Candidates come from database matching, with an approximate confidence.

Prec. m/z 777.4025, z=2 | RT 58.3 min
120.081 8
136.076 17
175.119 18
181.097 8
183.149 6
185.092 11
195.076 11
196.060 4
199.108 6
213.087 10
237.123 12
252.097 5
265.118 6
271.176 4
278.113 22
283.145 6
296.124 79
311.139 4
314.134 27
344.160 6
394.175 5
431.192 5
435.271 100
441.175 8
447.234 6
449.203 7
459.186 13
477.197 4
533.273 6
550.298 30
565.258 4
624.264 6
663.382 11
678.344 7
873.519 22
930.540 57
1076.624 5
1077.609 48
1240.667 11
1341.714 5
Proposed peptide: DPTYFGPILN(deam)FLR (confidence 99%)
Modified residues: deamidation on N10
Chemical formula: C75H108N16O20
Monoisotopic mass: 1552.7926 Da
Precursor mass error: -1.4 ppm
Order not shown by the fragments: D1-P2, P7-I8, F11-L12
Marked peaks:
* 175.12 = y1
* 435.27 = y3
* 550.30 = y4
* 663.38 = y5
* 873.52 = y7
* 930.54 = y8
* 1077.61 = y9
* 1240.67 = y10
* 1341.71 = y11
* 213.09 = b2
* 314.13 = b3
* 477.20 = b4
* 624.26 = b5
* 271.18 = y2-NH3
* 533.27 = y4-NH3
* 195.08 = b2-H2O
* 296.12 = b3-H2O
* 459.19 = b4-H2O
* 185.09 = a2
* 449.20 = a4
* 181.10 = int PT-H2O
* 199.11 = int PT
* 237.12 = int TY-CO
* 265.12 = int TY
* 283.15 = int YF-CO
* 311.14 = int YF
* 120.08 = Imm-F
* 136.08 = Imm-Y

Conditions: The sample originates from Homo sapiens. Cleaved with trypsin. Frag. method: HCD.